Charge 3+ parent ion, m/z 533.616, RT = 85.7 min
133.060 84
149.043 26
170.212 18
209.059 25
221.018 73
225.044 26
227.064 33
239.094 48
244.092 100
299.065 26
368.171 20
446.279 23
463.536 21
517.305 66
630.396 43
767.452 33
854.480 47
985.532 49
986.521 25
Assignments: b2-17 (227.064), b2 (244.092), y4 (446.279), y5 (517.305), y6 (630.396), y7 (767.452), y8 (854.480), y9 (985.532)
Best hit: DQLASVMSHLAASIR (50%) / DQLASVMSHLAASLR (50%)
The I/L forms fit the peaks equally well.
Measured neutral mass: 1597.826 Da

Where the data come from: Species listed for the study: Streptococcus pneumoniae TIGR4 and Streptococcus pneumoniae D39. Sample conditions: strain: TIGR4; genotype: wild type; material: cell lysate; extract: size-exclusion fractions 4-5, >10 kDa, SDS-PAGE band. Cleaved with trypsin. Run on Q Exactive HF.